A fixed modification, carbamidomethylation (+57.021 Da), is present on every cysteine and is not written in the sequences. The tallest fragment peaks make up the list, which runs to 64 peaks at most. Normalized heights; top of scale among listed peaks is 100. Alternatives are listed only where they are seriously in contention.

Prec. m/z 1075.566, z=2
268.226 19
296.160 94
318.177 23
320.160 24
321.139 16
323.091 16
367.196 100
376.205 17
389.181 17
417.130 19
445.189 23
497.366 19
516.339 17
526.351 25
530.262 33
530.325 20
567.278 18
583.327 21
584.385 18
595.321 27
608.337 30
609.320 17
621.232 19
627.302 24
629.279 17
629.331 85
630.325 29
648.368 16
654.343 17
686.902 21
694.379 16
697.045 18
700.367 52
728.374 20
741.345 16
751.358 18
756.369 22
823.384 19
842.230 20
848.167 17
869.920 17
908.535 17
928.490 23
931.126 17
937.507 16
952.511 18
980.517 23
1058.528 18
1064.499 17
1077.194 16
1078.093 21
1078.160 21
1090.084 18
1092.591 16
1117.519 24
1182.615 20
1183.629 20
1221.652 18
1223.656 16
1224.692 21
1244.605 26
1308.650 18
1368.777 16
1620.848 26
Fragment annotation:
  648.368 y(6)
  1620.848 y(15)
  296.160 b(3)
  367.196 b(4)
  530.262 b(5)
  629.331 b(6)
  700.367 b(7)
  928.490 b(9)
  389.181 int. WTT
Likeliest peptide: (-18.01)-EALAYVAEVWTTSVSGMLLK
Confidence in the match: very weak
Neutral mass: 2149.117 Da

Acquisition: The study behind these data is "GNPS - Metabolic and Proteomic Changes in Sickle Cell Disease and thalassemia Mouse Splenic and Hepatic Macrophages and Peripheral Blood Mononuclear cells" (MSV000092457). The sample was prepared from Mus musculus. Experimental condition: material: spleen macrophages; health: beta-thalassemia; genotype: Hbbth3/+ (heterozygous beta1/beta2 globin deletion). The protein sample was treated with trypsin for digestion. For these measurements the instrument was timsTOF Pro 2.